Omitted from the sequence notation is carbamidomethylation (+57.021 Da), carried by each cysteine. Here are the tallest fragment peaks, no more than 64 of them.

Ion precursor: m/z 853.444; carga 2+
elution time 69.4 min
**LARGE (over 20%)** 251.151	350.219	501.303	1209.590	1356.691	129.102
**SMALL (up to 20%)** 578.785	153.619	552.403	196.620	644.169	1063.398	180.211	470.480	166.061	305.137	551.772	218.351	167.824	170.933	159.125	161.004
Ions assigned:
y5: 501.303
y11: 1209.590
b2 +LH: 251.151
b3 +V: 350.219
y1-H2O: 129.102
Best match: LHVFYSETEVGPVTK
Reliability: 90%
PTMs: none | Elemental formula: C79H120N18O24 | Theoretical neutral mass: 1704.8723 Da | Share of listed intensity explained: 47% | Bonds covered: 4 of 14 | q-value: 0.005 | Neutral mass: 1704.873 Da | Order not fixed by the main ion series: L1-H2, Y5-V10, G11-K15

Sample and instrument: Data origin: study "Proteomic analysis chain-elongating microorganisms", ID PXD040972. Recorded for this sample: organism: Clostridium kluyveri-dominated enrichment culture; material: cell pellet; medium: mineral medium. The peptides come from proteins digested with trypsin. MS/MS on Q Exactive, fragmentation by HCD.